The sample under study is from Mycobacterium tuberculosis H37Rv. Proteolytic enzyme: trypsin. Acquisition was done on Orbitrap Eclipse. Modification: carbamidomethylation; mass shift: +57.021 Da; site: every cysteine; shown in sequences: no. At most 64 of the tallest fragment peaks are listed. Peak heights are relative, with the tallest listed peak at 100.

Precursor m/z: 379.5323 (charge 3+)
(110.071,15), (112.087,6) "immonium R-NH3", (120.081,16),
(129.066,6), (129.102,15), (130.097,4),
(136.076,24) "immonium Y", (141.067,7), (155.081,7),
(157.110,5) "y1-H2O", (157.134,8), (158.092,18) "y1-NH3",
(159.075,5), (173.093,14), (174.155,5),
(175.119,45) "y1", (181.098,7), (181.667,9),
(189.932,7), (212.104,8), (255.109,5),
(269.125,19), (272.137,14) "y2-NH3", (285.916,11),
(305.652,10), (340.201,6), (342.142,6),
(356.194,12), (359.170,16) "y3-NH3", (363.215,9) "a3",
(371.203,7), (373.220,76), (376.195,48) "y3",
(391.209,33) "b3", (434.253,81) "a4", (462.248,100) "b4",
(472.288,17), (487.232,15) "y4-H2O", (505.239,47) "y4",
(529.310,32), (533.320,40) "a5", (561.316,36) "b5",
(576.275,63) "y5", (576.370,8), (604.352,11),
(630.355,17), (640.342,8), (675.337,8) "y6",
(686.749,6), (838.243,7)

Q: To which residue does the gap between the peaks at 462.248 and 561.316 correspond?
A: The gap is 99.068, which matches valine (V), residue mass 99.068.

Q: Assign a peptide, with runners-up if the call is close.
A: RAYAVAESNR (confidence 0.99)

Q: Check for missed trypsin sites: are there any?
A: 1 found, after R1.

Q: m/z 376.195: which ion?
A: The signal at m/z 376.195 is annotated y3: the last 3 residues (SNR), charge 1+.

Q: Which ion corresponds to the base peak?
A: The annotation at m/z 462.248 is b4, which stands for the first 4 residues (RAYA), charge 1+.